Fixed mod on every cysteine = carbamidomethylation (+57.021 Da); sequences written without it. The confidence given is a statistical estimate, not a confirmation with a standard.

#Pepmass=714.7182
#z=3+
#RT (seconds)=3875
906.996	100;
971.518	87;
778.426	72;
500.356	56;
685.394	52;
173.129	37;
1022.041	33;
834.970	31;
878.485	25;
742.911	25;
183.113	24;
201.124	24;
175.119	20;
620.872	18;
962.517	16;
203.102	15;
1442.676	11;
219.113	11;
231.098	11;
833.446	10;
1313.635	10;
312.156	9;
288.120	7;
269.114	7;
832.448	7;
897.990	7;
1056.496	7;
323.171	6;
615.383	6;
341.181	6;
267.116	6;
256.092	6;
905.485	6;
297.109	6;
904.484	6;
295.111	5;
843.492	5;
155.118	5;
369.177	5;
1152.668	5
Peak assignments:
y1 175.119
y4 500.356
y5 615.383
y7 843.492
y11++ 620.872
y12++ 685.394
y13++ 742.911
y14++ 778.426
y15++ 834.970
y16++ 878.485
y17++ 906.996
y18++ 971.518
y19++ 1022.041
b2 201.124
y10-NH3 1152.668
y17-H2O++ 897.990
y18-H2O++ 962.517
b2-H2O 183.113
b3-H2O 312.156
b4-H2O 369.177
a2 173.129
internal TE-CO 203.102
internal TE 231.098
internal TEG 288.120
Match: VTEGSIADEAGLRVEDIIVR, near certain, 99%
Modifications: none; Mass error: -0.0 ppm; Bonds covered: 13 of 19; Protein: Z band alternatively spliced PDZ-motif protein 67, isoform G (Zasp67, Q9VT49); Residues: 34-53; Taxon: Drosophila melanogaster; Precursor neutral mass: 2141.133 Da

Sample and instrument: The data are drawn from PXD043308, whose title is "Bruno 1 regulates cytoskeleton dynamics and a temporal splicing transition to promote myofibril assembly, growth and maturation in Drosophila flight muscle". Source species: Drosophila melanogaster. Sample details: material: flight muscle. Digested with trypsin. Recorded with HCD fragmentation (instrument: Q Exactive HF).